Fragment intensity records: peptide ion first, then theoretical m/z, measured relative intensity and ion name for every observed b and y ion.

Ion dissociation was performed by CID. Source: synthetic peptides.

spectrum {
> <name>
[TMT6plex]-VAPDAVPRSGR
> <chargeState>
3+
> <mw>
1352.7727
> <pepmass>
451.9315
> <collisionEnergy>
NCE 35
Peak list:
• [175.119, 3] y1
• [286.667, 7] y5++
• [319.172, 1] y3
• [329.239, 3] b1
• [336.201, 1] y6++
• [371.720, 100] y7++
• [400.276, 4] b2
• [475.274, 1] y4
• [477.759, 2] y9++
• [513.278, 4] y10++
• [518.311, 1] b8++
• [572.326, 5] y5
• [590.338, 3] b10++
• [612.355, 47] b4
• [683.393, 6] b5
• [782.461, 1] b6
}

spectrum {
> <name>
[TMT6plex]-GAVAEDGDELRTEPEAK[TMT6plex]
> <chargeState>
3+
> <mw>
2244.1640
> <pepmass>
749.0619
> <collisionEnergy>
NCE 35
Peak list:
• [287.192, 4] b1
• [337.208, 4] y4++
• [358.229, 8] b2
• [376.276, 13] y1
• [447.313, 20] y2
• [457.297, 16] b3
• [528.334, 11] b4
• [530.303, 5] y7++
• [576.355, 4] y3
• [586.845, 87] y8++
• [651.367, 96] y9++
• [657.377, 19] b5
• [671.844, 16] b11++
• [673.408, 80] y4
• [708.880, 2] y10++
• [722.367, 7] b12++
• [737.391, 100] y11++
• [772.404, 92] b6
• [786.889, 56] b13++
• [794.904, 24] y12++
• [802.451, 5] y5
• [835.415, 4] b14++
• [859.426, 5] y13++
• [894.944, 16] y14++
• [899.936, 28] b15++
• [903.498, 14] y6
• [935.455, 9] b16++
• [944.452, 75] b8
• [979.997, 5] y16++
• [1059.600, 2] y7
• [1073.495, 26] b9
• [1186.579, 6] b10
• [1301.726, 2] y9
• [1342.680, 2] b11
• [1473.775, 2] y11
• [1572.770, 2] b13
}

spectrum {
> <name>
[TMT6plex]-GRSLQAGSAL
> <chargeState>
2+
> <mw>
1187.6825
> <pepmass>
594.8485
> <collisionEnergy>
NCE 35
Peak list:
• [203.139, 3] y2
• [287.192, 3] b1
• [386.237, 18] b5++
• [418.230, 1] y5
• [421.756, 11] b6++
• [443.293, 4] b2
• [450.267, 20] b7++
• [493.783, 96] b8++
• [529.301, 100] b9++
• [546.288, 1] y6
• [643.409, 5] b4
• [771.467, 10] b5
• [842.505, 6] b6
• [899.526, 8] b7
• [902.505, 1] y9
• [986.558, 6] b8
• [1057.595, 4] b9
}

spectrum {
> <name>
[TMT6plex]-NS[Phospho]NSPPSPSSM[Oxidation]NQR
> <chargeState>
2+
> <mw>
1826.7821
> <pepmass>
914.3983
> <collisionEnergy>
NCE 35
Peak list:
• [303.178, 1] y2
• [344.213, 6] b1
• [417.220, 1] y3
• [510.232, 1] y9++
• [511.211, 6] b2
• [564.256, 1] y4
• [625.254, 3] b3
• [651.288, 4] y5
• [712.286, 43] b4
• [738.320, 1] y6
• [809.339, 6] b5
• [835.373, 38] y7
• [906.392, 1] b6
• [922.405, 2] y8
• [993.424, 5] b7
• [1019.457, 8] y9
• [1116.510, 100] y10
• [1203.542, 9] y11
• [1317.585, 11] y12
• [1525.619, 1] b12
• [1653.678, 2] b13
}

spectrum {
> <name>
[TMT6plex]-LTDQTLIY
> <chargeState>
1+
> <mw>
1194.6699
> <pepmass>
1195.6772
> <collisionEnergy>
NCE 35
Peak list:
• [444.302, 2] b2
• [559.329, 23] b3
• [687.387, 7] b4
• [788.435, 18] b5
• [901.519, 56] b6
• [1014.603, 100] b7
}

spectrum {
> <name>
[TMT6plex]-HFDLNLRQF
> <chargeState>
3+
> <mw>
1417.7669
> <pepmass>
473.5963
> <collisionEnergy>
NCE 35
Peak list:
• [166.086, 7] y1
• [184.118, 1] b1++
• [257.652, 4] b2++
• [294.145, 2] y2
• [315.166, 100] b3++
• [339.190, 7] y5++
• [367.229, 29] b1
• [371.708, 36] b4++
• [395.732, 10] y6++
• [428.729, 66] b5++
• [450.246, 30] y3
• [453.246, 13] y7++
• [485.271, 9] b6++
• [514.298, 3] b2
• [526.780, 5] y8++
• [563.330, 45] y4
• [627.351, 55] b8++
• [629.324, 30] b3
• [677.373, 45] y5
• [742.409, 8] b4
• [790.457, 16] y6
• [856.451, 3] b5
• [905.484, 4] y7
}